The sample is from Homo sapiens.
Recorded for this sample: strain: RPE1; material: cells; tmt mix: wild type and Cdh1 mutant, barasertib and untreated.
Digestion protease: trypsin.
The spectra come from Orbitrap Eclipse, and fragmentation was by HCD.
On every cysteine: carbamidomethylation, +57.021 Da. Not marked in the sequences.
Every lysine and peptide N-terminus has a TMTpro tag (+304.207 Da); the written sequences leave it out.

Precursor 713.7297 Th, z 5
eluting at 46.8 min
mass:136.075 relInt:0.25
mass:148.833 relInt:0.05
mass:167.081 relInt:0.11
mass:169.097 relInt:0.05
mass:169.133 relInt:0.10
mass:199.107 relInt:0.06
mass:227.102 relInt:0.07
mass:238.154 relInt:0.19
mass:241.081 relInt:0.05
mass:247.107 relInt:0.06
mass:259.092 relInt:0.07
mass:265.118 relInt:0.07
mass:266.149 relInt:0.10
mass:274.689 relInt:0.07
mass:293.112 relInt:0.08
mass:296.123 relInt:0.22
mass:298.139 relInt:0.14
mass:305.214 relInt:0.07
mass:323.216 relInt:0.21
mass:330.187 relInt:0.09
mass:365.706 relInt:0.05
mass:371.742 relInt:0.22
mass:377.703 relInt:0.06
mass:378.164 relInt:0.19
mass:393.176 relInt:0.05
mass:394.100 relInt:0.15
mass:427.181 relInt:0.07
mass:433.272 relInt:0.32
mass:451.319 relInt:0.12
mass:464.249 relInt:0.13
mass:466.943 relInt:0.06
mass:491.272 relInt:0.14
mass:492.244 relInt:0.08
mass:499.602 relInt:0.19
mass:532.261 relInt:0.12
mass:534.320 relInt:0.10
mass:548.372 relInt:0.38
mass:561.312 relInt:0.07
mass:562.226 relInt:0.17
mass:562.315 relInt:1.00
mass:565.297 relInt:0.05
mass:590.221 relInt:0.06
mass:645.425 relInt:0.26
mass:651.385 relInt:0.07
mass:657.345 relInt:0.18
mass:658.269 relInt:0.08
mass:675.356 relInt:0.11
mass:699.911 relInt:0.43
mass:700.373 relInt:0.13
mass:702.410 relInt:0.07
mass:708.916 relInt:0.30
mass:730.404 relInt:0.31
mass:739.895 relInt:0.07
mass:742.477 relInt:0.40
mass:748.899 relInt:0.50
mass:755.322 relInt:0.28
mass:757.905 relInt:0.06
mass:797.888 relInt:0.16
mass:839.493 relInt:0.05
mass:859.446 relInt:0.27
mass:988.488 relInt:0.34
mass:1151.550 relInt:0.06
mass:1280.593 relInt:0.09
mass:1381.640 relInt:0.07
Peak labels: 451.319 -> y1 +K | 548.372 -> y2 +P | 274.689 -> y2 2+ | 645.425 -> y3 +P | 323.216 -> y3 2+ | 742.477 -> y4 +P | 371.742 -> y4 2+ | 797.888 -> y11 2+ | 532.261 -> y11 3+ | 433.272 -> b1 +Q | 562.315 -> b2 +E | 730.404 -> b4 +PA | 859.446 -> b5 +E | 988.488 -> b6 +E | 1151.550 -> b7 +Y | 1280.593 -> b8 +E | 1381.640 -> b9 +T | 700.373 -> y10-H3PO4 2+ | 748.899 -> y11-H3PO4 2+ | 534.320 -> a2 | 702.410 -> a4 | 169.097 -> internal PA | 199.107 -> internal TP | 227.102 -> internal EP | 241.081 -> internal EE-H2O | 259.092 -> internal EE | 265.118 -> internal EY-CO | 266.149 -> internal PPA | 293.112 -> internal EY | 298.139 -> internal EPA | 394.100 -> internal PES[+79.9663] | 427.181 -> internal EPAE | 590.221 -> internal PES[+79.9663]PV | 136.075 -> immonium Y | 305.214 -> cleaved tag
Peptide: QEPAEEYETPES[+79.9663]PVPPARS[+79.9663]PS[+79.9663]PPPK [85%]
Mass error: -1.1 ppm; Backbone bonds with an ion: 13 of 24; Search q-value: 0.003; Source protein: Atrophin-1 (ATN1, P54259); Residues: 728-752; Organism: Homo sapiens